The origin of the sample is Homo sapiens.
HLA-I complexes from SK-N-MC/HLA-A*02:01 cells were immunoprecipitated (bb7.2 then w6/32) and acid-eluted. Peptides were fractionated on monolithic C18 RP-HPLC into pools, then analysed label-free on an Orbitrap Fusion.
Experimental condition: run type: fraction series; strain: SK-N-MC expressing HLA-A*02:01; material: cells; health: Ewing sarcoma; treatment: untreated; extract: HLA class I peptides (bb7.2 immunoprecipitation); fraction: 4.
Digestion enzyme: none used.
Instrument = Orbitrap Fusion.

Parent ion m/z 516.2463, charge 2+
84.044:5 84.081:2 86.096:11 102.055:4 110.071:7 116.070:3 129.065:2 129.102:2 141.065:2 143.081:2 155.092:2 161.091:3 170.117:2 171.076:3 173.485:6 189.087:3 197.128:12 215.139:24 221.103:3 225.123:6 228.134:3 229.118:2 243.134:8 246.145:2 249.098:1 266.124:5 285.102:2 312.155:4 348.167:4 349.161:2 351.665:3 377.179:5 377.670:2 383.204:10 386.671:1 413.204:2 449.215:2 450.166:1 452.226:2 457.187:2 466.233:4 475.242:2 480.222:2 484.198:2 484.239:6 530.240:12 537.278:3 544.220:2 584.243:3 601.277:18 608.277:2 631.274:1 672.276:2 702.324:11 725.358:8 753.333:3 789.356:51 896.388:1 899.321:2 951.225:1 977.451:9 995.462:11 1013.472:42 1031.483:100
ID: ELSTAM(+15.99)HQV (0.99)
Modified residues: oxidation on M6
Calculated mass: 1030.4753 Da
Mass error: +2.6 ppm
Species: Homo sapiens
Residues whose order the peaks leave open: E1-L2, Q8-V9
Assigned peaks: 84.04 = immonium E-H2O; 86.10 = immonium L/I; 102.06 = a1; 110.07 = immonium H; 161.09 = internal ST-CO; 171.08 = internal ST-H2O; 189.09 = internal ST; 215.14 = a2; 225.12 = b2-H2O; 228.13 = y2-H2O; 229.12 = y2-NH3; 243.13 = b2; 246.15 = y2; 266.12 = internal HQ; 285.10 = internal M(+15.99)H; 312.16 = b3-H2O; 351.67 = y6++; 383.20 = y3; 386.67 = y7-NH3++; 413.20 = b4-H2O; 457.19 = internal TAM(+15.99)H; 484.20 = internal AM(+15.99)HQ; 484.24 = b5-H2O; 530.24 = y4; 537.28 = y5-CH4SO; 601.28 = y5; 631.27 = b6-H2O; 702.32 = y6; 725.36 = y7-CH4SO; 789.36 = y7; 896.39 = b8-H2O; 1031.48 = precursor